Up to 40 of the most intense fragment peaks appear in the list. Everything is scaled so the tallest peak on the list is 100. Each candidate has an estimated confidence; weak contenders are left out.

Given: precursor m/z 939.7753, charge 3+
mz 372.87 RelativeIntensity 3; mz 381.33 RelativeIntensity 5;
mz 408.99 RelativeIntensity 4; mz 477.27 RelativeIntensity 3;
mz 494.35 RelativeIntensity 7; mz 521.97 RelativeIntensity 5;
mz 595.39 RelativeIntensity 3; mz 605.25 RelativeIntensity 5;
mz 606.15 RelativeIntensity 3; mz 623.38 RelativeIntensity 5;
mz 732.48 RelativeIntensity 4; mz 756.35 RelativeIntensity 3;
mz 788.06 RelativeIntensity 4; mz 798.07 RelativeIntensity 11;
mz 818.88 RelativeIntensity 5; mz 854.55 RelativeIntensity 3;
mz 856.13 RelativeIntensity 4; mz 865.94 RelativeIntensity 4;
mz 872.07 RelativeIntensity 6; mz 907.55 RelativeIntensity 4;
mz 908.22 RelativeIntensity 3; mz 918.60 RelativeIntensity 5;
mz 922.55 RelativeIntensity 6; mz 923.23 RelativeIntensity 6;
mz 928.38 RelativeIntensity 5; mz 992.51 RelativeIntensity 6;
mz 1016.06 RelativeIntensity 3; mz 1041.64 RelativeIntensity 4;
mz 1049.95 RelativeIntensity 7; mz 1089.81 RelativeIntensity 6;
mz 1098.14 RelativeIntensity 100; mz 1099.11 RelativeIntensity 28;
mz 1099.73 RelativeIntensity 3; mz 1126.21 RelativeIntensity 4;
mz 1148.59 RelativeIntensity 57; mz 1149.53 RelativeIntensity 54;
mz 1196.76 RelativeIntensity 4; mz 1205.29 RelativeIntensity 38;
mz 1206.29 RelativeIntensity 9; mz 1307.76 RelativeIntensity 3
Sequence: GFGFITPDDGGEDLFAHFSAINSAGFK, about even, 60%
Interpreted peaks:
  494.35 a5
  595.39 a6
  798.07 y23-H2O^3
  1098.14 y21^2 or b21^2
  1148.59 y22^2
  1205.29 y23^2

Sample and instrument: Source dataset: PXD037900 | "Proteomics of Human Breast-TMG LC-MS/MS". Sample conditions: organism: Homo sapiens; material: decellularized breast tissue extracellular matrix; method: nanoLC-MS/MS, LTQ-Orbitrap Elite. The digesting enzyme was trypsin. The experiment used CID for fragmentation. Fragment masses are of low resolution, good to about 0.5 m/z.